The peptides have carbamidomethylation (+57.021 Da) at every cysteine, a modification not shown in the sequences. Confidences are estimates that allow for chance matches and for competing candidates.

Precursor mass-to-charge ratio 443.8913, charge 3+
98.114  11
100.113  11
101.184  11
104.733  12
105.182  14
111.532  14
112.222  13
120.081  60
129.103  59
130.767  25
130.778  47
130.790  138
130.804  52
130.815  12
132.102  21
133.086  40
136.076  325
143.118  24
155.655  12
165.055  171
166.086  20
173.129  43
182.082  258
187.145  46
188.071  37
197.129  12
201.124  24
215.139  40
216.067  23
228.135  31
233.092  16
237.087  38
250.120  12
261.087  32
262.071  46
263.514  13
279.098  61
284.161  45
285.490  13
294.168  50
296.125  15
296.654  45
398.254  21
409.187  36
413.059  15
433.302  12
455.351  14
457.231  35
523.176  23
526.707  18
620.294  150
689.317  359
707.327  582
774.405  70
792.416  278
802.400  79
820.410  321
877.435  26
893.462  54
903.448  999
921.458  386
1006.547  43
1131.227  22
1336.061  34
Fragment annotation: 182.082 -> y(1)+ +Y | 296.125 -> y(2)+ +N | 294.168 -> b(2)+ +RH | 457.231 -> b(3)+ +Y | 620.294 -> b(4)+ +Y | 707.327 -> b(5)+ +S | 820.410 -> b(6)+ +I | 921.458 -> b(7)+ +T | 279.098 -> y(2)-NH3+ | 689.317 -> b(5)-H2O+ | 802.400 -> b(6)-H2O+ | 903.448 -> b(7)-H2O+ | 792.416 -> a(6)+ | 893.462 -> a(7)+ | 173.129 -> internal-SI-CO | 187.145 -> internal-IT-CO | 197.129 -> internal-IT-H2O | 201.124 -> internal-SI | 215.139 -> internal-IT | 228.135 -> internal-IN | 136.076 -> imm Y
Best match: RHYYSITINY (prob. 99%)
Modifications: none; Precursor mass error: +0.6 ppm; Share of listed intensity explained: 74%; Cleavages seen: 8 of 9; Source protein: 26S proteasome non-ATPase regulatory subunit 14 (PSMD14, O00487); Organism: Homo sapiens; Observed mass: 1328.652 Da; Residues whose order the peaks leave open: R1-H2

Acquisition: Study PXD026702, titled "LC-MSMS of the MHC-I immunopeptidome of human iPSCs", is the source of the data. Sample origin: Homo sapiens. The study profiles MHC class I-presented peptides of human induced pluripotent stem cells to find pluripotency-associated peptides that could serve as shared tumor-specific antigens. Three iPSC lines were analysed either untreated or after interferon gamma treatment to raise MHC-I levels, each in two technical injections. These are peptides measured without any protease digest. MS instrument: Q Exactive HF.